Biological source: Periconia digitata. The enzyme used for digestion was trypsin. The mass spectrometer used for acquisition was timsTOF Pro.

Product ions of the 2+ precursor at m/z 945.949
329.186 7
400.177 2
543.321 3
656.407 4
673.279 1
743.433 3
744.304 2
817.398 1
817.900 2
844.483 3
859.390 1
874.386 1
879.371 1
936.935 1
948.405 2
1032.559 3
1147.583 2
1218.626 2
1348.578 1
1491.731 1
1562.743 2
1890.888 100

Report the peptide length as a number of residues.
It has 19 residues.

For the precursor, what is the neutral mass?
(m/z − 1.00728) × 2 = 1889.883 Da.

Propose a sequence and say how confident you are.
EQAAGSEADSTTSLTLPGR - 99%

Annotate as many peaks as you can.
329.186 y3, 400.177 b4, 543.321 y5, 656.407 y6, 673.279 b7, 743.433 y7, 744.304 b8, 817.398 y17(2+), 844.483 y8, 936.935 precursor-H2O(2+), 1032.559 y10, 1147.583 y11, 1218.626 y12, 1348.578 b14, 1491.731 y15, 1562.743 b16, 1890.888 precursor

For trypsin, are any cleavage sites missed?
No missed cleavages.

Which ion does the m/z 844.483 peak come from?
It is y8 at m/z 844.483: the last 8 residues (TSLTLPGR), charge 1+.

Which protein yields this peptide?
PH domain-containing protein (PDIGIT_LOCUS9744, A0A9W4UIK5), residues 251 to 269.